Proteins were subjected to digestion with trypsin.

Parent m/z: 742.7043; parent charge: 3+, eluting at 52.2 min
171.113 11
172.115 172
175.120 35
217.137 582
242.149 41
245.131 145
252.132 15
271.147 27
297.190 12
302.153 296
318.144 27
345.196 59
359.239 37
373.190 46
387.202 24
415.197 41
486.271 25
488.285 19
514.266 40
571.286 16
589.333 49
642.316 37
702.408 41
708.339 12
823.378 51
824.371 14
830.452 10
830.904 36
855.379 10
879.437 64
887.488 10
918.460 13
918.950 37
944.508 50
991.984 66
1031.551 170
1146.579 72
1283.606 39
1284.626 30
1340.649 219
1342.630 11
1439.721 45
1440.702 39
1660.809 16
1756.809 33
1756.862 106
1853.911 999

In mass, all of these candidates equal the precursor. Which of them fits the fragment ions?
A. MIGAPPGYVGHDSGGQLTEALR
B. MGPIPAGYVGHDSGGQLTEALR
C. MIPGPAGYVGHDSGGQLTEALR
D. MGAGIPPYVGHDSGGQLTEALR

A - MIGAPPGYVGHDSGGQLTEALR. b and y ions matched: 17 for A, 12 for B, 13 for C and 12 for D.

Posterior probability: 99%
Ion assignments: 175.120 is y1 +R; 359.239 is y3 +AL; 488.285 is y4 +E; 589.333 is y5 +T; 702.408 is y6 +L; 887.488 is y8 +GQ; 944.508 is y9 +G; 1031.551 is y10 +S; 1146.579 is y11 +D; 642.316 is y12²⁺ +H; 1340.649 is y13 +G; 1439.721 is y14 +V; 1756.862 is y17 +PGY; 1853.911 is y18 +P; 245.131 is b2 +MI; 302.153 is b3 +G; 373.190 is b4 +A; 918.460 is y18-H2O²⁺; 918.950 is y18-NH3²⁺; 217.137 is a2; 345.196 is a4; 171.113 is internal IG; 242.149 is internal QL; 252.132 is internal PPG; 318.144 is internal PGY; 415.197 is internal PPGY; 514.266 is internal PPGYV; 571.286 is internal PPGYVG